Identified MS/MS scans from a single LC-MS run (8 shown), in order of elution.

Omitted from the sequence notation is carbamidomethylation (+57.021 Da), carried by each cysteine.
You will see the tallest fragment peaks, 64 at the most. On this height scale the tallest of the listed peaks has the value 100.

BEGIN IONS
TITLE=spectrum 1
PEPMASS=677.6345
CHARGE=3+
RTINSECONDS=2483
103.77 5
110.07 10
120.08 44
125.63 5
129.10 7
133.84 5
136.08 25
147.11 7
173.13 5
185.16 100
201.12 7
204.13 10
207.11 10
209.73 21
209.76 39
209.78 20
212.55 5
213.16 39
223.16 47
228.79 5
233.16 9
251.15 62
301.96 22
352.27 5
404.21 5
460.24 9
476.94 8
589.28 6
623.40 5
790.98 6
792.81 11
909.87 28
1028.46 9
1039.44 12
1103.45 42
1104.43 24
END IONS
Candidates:
1. VLFSGSDDGHVNM(+15.99)HDAEGK	0.90
Mods: oxidation on M13
Share of listed intensity explained: 38%
Peak labels:
m/z 147.11: y1+
m/z 204.13: y2+
m/z 404.21: y4+
m/z 792.81: y15++
m/z 909.87: y17++
m/z 213.16: b2+
m/z 129.10: y1-H2O+
m/z 185.16: a2+
m/z 110.07: immonium H
m/z 120.08: immonium F

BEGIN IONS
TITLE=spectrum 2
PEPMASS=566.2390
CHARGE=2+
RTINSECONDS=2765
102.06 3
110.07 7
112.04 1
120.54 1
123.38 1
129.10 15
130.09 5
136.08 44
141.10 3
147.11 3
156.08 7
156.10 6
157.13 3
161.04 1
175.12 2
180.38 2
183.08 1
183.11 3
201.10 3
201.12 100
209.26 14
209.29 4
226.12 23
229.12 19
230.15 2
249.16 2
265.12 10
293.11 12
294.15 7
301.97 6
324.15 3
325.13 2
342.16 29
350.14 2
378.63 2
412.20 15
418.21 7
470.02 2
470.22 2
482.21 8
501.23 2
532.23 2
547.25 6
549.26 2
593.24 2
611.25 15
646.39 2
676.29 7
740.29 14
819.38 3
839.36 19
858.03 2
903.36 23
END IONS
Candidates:
1. DIYEEGMM(+15.99)K	0.95
Mods: oxidation on M8
Share of listed intensity explained: 67%
Peak labels:
m/z 147.11: y1+
m/z 294.15: y2+
m/z 482.21: y4+
m/z 611.25: y5+
m/z 740.29: y6+
m/z 903.36: y7+
m/z 229.12: b2+
m/z 129.10: y1-H2O+
m/z 130.09: y1-NH3+
m/z 230.15: y2-CH4SO+
m/z 418.21: y4-CH4SO+
m/z 547.25: y5-CH4SO+
m/z 593.24: y5-H2O+
m/z 676.29: y6-CH4SO+
m/z 839.36: y7-CH4SO+
m/z 201.12: a2+
m/z 265.12: YE-CO internal
m/z 293.11: YE internal
m/z 102.06: immonium E
m/z 136.08: immonium Y

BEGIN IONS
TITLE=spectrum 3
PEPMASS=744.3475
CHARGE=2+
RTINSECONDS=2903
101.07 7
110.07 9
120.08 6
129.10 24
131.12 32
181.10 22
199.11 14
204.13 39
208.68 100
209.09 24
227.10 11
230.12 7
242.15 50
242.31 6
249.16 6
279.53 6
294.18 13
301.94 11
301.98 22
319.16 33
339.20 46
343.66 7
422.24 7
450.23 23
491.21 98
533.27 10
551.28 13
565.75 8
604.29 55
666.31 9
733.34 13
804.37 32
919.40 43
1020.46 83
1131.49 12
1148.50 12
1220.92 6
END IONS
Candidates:
1. EPLQTDAEIGDDGK	0.99
Mods: none
Share of listed intensity explained: 71%
Peak labels:
m/z 204.13: y2+
m/z 319.16: y3+
m/z 491.21: y5+
m/z 604.29: y6+
m/z 733.34: y7+
m/z 804.37: y8+
m/z 919.40: y9+
m/z 1020.46: y10+
m/z 1148.50: y11+
m/z 227.10: b2+
m/z 129.10: y1-H2O+
m/z 1131.49: y11-NH3+
m/z 565.75: y11-H2O++
m/z 209.09: b2-H2O+
m/z 450.23: b4-H2O+
m/z 551.28: b5-H2O+
m/z 666.31: b6-H2O+
m/z 199.11: a2+
m/z 230.12: QT internal
m/z 242.15: LQ internal
m/z 339.20: PLQ internal
m/z 101.07: immonium Q

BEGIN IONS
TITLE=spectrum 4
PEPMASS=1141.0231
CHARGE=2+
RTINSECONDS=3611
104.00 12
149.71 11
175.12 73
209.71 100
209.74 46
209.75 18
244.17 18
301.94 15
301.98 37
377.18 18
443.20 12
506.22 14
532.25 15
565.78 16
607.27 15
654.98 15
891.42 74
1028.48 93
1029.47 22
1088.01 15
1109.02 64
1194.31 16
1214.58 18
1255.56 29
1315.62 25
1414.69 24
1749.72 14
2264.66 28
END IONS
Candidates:
1. ALAEM(+15.99)GYDVTSVHGNLTESDR	0.99
Mods: oxidation on M5
Share of listed intensity explained: 51%
Peak labels:
m/z 175.12: y1+
m/z 377.18: y3+
m/z 506.22: y4+
m/z 607.27: y5+
m/z 891.42: y8+
m/z 1028.48: y9+
m/z 1214.58: y11+
m/z 1315.62: y12+
m/z 1414.69: y13+
m/z 532.25: b5+
m/z 1109.02: p-CH4SO++

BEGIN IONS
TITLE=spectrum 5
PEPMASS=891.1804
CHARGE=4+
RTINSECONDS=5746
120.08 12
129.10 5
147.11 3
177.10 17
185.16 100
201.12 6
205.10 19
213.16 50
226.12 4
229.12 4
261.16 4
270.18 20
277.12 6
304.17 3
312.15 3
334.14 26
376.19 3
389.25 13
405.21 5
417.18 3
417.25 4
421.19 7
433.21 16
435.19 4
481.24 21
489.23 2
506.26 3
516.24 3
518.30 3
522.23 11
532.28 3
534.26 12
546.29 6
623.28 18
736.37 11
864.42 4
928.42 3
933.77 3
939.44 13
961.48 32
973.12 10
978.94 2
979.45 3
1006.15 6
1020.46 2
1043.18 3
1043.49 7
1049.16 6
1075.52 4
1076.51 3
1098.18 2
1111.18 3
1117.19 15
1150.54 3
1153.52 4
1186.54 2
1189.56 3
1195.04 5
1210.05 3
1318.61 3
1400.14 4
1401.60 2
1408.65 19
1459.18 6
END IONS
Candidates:
1. IVGFEVTPNSVLHEYKEWDENNPQLTTCNK	0.99
Mods: only the fixed ones
Share of listed intensity explained: 87%
Peak labels:
m/z 147.11: y1+
m/z 261.16: y2+
m/z 421.19: y3+
m/z 522.23: y4+
m/z 623.28: y5+
m/z 736.37: y6+
m/z 864.42: y7+
m/z 961.48: y8+
m/z 481.24: y8++
m/z 1075.52: y9+
m/z 1189.56: y10+
m/z 1318.61: y11+
m/z 1020.46: y16++
m/z 1153.52: y18++
m/z 1210.05: y19++
m/z 1408.65: y23++
m/z 939.44: y23+++
m/z 1459.18: y24++
m/z 973.12: y24+++
m/z 1006.15: y25+++
m/z 1049.16: y26+++
m/z 1098.18: y27+++
m/z 1117.19: y28+++
m/z 213.16: b2+
m/z 270.18: b3+
m/z 417.25: b4+
m/z 546.29: b5+
m/z 129.10: y1-H2O+
m/z 1400.14: y23-NH3++
m/z 185.16: a2+
m/z 389.25: a4+
m/z 177.10: GF-CO internal
m/z 201.12: VT internal
m/z 205.10: GF internal
m/z 226.12: PQ internal
m/z 229.12: EV internal
m/z 277.12: FE internal
m/z 304.17: VGF internal
m/z 334.14: GFE internal
m/z 376.19: FEV internal
m/z 433.21: VGFE internal
m/z 120.08: immonium F

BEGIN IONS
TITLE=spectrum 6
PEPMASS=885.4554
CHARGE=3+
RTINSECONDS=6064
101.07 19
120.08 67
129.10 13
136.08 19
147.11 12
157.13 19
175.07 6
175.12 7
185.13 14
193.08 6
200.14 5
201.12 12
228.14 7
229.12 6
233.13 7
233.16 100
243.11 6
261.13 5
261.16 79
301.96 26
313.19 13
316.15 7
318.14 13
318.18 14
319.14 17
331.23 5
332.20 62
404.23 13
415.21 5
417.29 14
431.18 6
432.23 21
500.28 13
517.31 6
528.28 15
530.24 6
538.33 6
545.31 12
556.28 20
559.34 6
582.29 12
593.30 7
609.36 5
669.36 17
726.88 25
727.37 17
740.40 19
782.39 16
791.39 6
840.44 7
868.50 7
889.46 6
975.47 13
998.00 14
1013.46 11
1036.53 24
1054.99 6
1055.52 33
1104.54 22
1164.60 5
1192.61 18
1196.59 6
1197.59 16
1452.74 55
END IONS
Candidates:
1. IFGNIDSLDVQPYGVFVEEEQKK	0.90
Mods: none
Share of listed intensity explained: 64%
Peak labels:
m/z 147.11: y1+
m/z 889.46: y7+
m/z 1036.53: y8+
m/z 1192.61: y10+
m/z 1452.74: y12+
m/z 726.88: y12++
m/z 840.44: y14++
m/z 998.00: y17++
m/z 1055.52: y18++
m/z 1197.59: y21++
m/z 261.16: b2+
m/z 318.18: b3+
m/z 432.23: b4+
m/z 545.31: b5+
m/z 975.47: b9+
m/z 129.10: y1-H2O+
m/z 782.39: y13-NH3++
m/z 528.28: b5-NH3+
m/z 233.16: a2+
m/z 404.23: a4+
m/z 517.31: a5+
m/z 200.14: NI-CO internal
m/z 201.12: SL internal
m/z 228.14: NI internal
m/z 229.12: ID internal
m/z 316.15: IDS internal
m/z 318.14: PYG internal
m/z 319.14: FGN internal
m/z 431.18: DSLD internal
m/z 101.07: immonium Q
m/z 120.08: immonium F
m/z 136.08: immonium Y

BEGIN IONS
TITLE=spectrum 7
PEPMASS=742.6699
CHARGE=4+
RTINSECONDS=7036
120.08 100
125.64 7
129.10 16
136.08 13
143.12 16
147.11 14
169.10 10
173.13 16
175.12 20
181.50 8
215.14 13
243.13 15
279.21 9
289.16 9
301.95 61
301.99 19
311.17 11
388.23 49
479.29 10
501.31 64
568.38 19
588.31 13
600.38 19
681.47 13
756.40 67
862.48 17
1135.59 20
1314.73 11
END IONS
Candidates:
1. KNLLVIFEEEPNVKPELIDFVIVNR	0.90
Mods: none
Share of listed intensity explained: 59%
Peak labels:
m/z 175.12: y1+
m/z 289.16: y2+
m/z 388.23: y3+
m/z 501.31: y4+
m/z 600.38: y5+
m/z 862.48: y7+
m/z 1314.73: y11+
m/z 568.38: b5+
m/z 681.47: b6+
m/z 479.29: b8++
m/z 1135.59: y19-NH3++
m/z 215.14: EL-CO internal
m/z 243.13: EL internal
m/z 311.17: PNV internal
m/z 120.08: immonium F

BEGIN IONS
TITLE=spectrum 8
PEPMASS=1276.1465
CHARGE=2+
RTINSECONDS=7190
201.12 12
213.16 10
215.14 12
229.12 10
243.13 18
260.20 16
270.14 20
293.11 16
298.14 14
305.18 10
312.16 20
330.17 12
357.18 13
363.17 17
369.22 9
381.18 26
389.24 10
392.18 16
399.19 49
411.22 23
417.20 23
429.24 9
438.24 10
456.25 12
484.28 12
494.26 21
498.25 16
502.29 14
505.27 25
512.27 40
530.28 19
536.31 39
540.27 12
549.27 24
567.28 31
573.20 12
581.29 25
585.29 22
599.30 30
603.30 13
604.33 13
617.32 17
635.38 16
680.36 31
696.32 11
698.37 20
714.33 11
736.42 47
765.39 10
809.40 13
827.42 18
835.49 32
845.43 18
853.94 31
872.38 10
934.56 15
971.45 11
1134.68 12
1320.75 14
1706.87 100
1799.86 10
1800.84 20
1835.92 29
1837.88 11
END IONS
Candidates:
1. EISSLSVEPCEGESLVVTVFEIK	0.99
Mods: only the fixed ones
Share of listed intensity explained: 57%
Peak labels:
m/z 260.20: y2+
m/z 389.24: y3+
m/z 536.31: y4+
m/z 635.38: y5+
m/z 736.42: y6+
m/z 835.49: y7+
m/z 934.56: y8+
m/z 1134.68: y10+
m/z 1320.75: y12+
m/z 1706.87: y15+
m/z 853.94: y15++
m/z 1835.92: y16+
m/z 243.13: b2+
m/z 330.17: b3+
m/z 417.20: b4+
m/z 530.28: b5+
m/z 617.32: b6+
m/z 845.43: b8+
m/z 312.16: b3-H2O+
m/z 399.19: b4-H2O+
m/z 512.27: b5-H2O+
m/z 599.30: b6-H2O+
m/z 698.37: b7-H2O+
m/z 827.42: b8-H2O+
m/z 215.14: a2+
m/z 502.29: a5+
m/z 201.12: IS internal
m/z 213.16: LV internal
m/z 229.12: VE internal
m/z 429.24: LSVE internal
m/z 573.20: PCEGE internal

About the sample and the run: Taxon: Arabidopsis thaliana. Tissues homogenized, trypsin digested; full proteome fractionated by hydrophilic strong anion exchange (24 fractions), phosphopeptides IMAC-enriched and basic RP fractionated; native SEC (Superose 6, 80 fractions); DDA on Q Exactive HF. Experimental condition: strain: Columbia-0; genotype: wild type. Digestion of the proteins employed trypsin. Instrument: Q Exactive HF; fragmentation: HCD.